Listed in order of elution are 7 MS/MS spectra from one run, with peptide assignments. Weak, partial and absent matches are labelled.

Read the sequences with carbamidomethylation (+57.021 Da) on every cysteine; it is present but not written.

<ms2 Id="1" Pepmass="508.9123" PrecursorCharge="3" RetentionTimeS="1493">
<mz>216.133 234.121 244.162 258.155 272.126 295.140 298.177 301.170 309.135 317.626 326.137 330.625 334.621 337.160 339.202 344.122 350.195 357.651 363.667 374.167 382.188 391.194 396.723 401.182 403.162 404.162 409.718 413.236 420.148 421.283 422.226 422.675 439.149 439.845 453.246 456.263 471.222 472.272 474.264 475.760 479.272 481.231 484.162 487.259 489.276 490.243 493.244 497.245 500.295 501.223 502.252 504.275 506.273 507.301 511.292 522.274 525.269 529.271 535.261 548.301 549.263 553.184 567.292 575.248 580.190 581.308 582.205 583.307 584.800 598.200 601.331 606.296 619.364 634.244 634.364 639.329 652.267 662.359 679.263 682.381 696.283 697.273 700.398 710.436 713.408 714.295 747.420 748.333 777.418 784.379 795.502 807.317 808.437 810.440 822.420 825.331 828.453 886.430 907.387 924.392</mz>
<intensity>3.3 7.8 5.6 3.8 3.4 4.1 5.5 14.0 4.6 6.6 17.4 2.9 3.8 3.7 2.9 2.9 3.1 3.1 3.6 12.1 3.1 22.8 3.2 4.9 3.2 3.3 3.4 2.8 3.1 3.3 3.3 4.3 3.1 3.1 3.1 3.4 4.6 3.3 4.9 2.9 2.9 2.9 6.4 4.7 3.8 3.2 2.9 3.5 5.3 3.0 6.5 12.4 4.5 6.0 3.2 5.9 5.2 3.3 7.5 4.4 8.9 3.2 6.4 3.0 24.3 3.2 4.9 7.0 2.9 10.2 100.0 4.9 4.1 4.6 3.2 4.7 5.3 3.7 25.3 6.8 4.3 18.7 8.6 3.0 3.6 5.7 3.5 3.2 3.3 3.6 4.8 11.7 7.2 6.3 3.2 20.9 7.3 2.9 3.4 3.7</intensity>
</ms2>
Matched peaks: y3 +SER = 391.194, y4 +I = 504.275, y5 +P = 601.331, y5²⁺ = 301.170, y6 +V = 700.398, y7 +Q = 828.453, b4 = 484.162, b5 +N = 598.200, b6 +V = 697.273, b7 +Q = 825.331, b8 +V = 924.392, y3-NH3 = 374.167, y6-H2O = 682.381, y7-H2O = 810.440, y10-NH3²⁺ = 581.308, b5-H2O = 580.190, b6-H2O = 679.263, b7-H2O = 807.317, b7-H2O²⁺ = 404.162, internal-PIS = 298.177
Best candidate: ECGHNVQVPISER
Confidence in the match: 99%
Runners-up: none found
Mass error: -0.0 ppm
Matched intensity: 49%
Bonds covered: 7 of 12

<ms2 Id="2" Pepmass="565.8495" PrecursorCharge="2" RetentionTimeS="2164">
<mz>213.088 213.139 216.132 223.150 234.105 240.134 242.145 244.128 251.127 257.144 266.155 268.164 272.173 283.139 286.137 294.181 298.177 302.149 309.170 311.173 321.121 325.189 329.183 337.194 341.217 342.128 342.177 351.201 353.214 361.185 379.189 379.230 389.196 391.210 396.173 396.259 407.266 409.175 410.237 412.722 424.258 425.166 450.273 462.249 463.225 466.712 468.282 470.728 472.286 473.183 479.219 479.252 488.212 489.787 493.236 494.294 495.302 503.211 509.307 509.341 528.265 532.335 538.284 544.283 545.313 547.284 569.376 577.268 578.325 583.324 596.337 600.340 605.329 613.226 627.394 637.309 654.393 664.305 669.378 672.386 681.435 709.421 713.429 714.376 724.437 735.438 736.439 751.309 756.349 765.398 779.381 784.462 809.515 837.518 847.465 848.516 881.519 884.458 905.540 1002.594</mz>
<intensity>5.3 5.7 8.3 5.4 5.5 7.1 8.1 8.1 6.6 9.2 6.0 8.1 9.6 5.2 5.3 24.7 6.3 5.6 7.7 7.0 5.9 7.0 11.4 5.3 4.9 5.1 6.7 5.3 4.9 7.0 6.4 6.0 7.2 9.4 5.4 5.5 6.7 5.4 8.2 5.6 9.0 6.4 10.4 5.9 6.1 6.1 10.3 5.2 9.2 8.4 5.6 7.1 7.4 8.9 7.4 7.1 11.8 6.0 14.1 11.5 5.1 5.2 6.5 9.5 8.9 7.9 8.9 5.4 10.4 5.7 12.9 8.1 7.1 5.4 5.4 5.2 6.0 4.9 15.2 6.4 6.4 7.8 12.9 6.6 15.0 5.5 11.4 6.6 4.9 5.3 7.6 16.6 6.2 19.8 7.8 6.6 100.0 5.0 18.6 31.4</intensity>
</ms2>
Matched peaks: y2 +FK = 294.181, y3 +L = 407.266, y4 +S = 494.294, y6 +LQ = 735.438, y7 +L = 848.516, y8 +G = 905.540, y9 +P = 1002.594, b4 = 396.259, b5 +L = 509.341, b7 +QS = 724.437, b8 +L = 837.518, y5-NH3 = 605.329, b3-NH3 = 266.155, b4-NH3 = 379.230
Best candidate: KPGLLQSLFK
Confidence in the match: 99%
Runners-up: none found
Mass error: -1.3 ppm
Matched intensity: 19%
Bonds covered: 8 of 9

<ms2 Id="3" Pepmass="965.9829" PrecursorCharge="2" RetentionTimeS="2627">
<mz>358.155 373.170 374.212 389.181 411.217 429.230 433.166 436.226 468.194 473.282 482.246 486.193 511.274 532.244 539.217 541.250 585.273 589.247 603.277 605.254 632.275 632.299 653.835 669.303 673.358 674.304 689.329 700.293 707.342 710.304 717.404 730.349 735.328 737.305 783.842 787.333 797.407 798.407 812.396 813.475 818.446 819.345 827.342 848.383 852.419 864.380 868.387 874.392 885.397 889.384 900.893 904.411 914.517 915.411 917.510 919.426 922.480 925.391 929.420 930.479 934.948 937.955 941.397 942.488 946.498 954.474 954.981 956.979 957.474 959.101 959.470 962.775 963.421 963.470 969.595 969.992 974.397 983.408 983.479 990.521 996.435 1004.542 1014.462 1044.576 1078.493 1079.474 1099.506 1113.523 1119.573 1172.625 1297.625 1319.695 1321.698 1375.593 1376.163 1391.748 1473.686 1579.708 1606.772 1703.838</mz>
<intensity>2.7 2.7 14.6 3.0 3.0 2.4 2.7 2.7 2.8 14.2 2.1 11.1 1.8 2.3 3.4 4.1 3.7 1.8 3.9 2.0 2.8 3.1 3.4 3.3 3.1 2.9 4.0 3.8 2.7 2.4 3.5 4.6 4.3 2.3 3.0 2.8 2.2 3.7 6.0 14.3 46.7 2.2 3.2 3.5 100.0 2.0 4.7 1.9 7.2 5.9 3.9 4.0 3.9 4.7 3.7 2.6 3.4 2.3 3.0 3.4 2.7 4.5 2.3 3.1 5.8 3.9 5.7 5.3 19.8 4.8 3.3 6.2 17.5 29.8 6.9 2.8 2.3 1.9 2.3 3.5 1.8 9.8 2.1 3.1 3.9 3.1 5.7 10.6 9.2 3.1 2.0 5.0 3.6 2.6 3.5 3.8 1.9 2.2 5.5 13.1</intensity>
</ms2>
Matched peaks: y3 +AQR = 374.212, y4 +V = 473.282, y7 +PTF = 818.446, y8 +V = 917.510, y9 +S = 1004.542, y10 +D = 1119.573, y14 = 1606.772, y15 +P = 1703.838, y15²⁺ = 852.419, b7 = 812.396, b9 +DS = 1014.462, b10 +V = 1113.523, b9-H2O = 996.435, parent-H2O²⁺ = 956.979, parent-NH3²⁺ = 957.474, internal-PLCDVD = 700.293
Best candidate: QVPLCDVDSVPTFVAQR
Confidence in the match: 90%
Runners-up: none found
Mass error: -5.5 ppm
Matched intensity: 44%
Bonds covered: 8 of 16

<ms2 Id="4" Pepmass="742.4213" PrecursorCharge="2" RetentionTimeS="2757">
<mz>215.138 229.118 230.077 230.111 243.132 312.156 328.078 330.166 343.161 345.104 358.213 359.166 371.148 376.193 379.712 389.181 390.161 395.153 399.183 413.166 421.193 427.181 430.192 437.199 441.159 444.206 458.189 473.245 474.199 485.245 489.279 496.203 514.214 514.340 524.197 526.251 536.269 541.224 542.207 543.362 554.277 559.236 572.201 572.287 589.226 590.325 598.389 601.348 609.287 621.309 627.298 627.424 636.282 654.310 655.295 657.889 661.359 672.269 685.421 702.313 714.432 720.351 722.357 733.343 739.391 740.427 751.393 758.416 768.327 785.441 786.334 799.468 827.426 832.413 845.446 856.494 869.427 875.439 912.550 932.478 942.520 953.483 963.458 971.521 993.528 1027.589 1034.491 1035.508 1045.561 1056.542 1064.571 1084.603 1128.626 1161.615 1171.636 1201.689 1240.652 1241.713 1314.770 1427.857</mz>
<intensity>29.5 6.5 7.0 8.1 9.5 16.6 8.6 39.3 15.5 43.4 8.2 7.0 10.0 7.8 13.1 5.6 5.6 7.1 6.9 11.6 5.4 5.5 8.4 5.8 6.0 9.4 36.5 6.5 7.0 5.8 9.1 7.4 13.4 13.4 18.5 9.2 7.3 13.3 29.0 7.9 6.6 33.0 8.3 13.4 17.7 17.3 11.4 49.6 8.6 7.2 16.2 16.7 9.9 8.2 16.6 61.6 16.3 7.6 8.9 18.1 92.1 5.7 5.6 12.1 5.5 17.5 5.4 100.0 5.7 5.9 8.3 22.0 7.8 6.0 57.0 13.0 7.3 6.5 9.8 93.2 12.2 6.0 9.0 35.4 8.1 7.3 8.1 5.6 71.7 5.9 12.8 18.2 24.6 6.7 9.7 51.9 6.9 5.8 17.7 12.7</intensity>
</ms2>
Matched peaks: y5 = 598.389, y6 +S = 685.421, y7 +N = 799.468, y8 +L = 912.550, y9 +D = 1027.589, y10 +T = 1128.626, y11 +L = 1241.713, b2 +EL = 243.132, b5 +LTD = 572.287, b5-H2O = 554.277, b8-NH3 = 869.427, a2 = 215.138
Best candidate: ELLTDLNSPLLQK
Confidence in the match: 90%
Runners-up: none found
Mass error: -0.9 ppm
Matched intensity: 9%
Bonds covered: 7 of 12

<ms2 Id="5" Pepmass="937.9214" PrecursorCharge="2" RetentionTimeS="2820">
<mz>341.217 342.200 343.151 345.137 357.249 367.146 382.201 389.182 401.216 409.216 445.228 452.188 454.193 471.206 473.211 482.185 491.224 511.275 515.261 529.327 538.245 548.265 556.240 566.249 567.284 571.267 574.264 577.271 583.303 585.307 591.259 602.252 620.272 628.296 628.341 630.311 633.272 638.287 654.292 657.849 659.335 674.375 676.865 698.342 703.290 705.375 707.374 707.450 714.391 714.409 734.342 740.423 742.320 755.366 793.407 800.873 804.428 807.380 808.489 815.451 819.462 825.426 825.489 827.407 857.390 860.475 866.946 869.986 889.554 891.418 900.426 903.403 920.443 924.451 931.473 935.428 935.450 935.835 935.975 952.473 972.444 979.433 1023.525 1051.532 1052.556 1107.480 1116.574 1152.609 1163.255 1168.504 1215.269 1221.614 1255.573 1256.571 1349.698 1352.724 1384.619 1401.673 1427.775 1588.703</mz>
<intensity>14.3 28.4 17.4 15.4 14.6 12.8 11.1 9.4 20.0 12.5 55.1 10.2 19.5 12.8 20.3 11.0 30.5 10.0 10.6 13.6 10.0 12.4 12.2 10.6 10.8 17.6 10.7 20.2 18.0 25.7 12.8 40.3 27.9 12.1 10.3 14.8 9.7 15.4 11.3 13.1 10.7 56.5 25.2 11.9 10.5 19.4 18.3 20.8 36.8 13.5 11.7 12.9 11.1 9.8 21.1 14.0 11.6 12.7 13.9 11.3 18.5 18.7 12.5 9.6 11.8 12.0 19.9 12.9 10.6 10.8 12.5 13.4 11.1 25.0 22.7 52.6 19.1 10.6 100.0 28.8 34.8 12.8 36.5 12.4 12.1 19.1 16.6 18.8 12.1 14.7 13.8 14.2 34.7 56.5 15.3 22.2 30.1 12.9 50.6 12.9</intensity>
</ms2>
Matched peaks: y3 +SFR = 409.216, y8 = 972.444, y10 +PW = 1255.573, y10²⁺ = 628.296, y11 +E = 1384.619, y13 +GF = 1588.703, b5 = 491.224, b6 +E = 620.272, b8 +PW = 903.403, b10 +GF = 1107.480, b5-H2O = 473.211, b6-H2O = 602.252
Best candidate: GTQGFEPWGFETESFR
Confidence in the match: 90%
Runners-up: none found
Mass error: +0.6 ppm
Matched intensity: 15%
Bonds covered: 6 of 15

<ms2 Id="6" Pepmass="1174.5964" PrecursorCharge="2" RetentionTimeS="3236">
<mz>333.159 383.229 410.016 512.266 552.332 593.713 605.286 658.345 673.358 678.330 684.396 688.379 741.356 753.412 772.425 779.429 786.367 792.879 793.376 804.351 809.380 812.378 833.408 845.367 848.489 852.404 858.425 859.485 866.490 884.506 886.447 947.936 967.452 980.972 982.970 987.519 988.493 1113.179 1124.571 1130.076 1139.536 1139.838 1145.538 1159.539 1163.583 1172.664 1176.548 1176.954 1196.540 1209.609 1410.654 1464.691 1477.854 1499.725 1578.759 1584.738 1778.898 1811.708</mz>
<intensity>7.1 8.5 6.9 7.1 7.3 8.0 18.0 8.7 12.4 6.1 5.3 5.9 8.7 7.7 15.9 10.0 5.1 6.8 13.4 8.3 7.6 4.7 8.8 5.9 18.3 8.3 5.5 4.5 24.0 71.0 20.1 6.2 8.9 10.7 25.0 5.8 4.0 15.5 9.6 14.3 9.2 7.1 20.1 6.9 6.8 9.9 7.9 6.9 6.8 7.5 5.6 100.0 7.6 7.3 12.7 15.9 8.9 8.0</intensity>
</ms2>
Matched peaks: y5 = 605.286, y7 +DI = 833.408, y12 = 1464.691, b6 = 658.345, b8 +LI = 884.506, y17-NH3²⁺ = 980.972, b7-H2O = 753.412, b8-H2O = 866.490
Best candidate: LEQSLSLIPYEELDISDEVR
Confidence in the match: 60%
Runners-up: something else 40%

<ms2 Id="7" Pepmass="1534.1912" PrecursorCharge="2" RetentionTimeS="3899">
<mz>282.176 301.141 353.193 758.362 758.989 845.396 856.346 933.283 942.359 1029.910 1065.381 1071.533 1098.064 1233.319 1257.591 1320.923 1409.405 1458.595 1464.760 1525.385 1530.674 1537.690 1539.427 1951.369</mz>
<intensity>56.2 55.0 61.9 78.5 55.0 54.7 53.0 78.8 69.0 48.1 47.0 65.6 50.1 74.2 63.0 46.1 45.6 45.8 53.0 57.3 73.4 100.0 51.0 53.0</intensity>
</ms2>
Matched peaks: y7 = 942.359, b7 = 758.362, b10 +AIE = 1071.533, b11 +W = 1257.591
Best candidate: IEDSIEAAIEWLEANQLAECDEFEDK
Confidence in the match: 60%
Runners-up: something else 40%

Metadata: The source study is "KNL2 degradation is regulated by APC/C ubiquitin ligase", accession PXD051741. The biological source of the sample is Arabidopsis thaliana. The sample: extract: IgG bead affinity purification, in-gel tryptic digest. Protease: trypsin. These spectra were measured on maXis.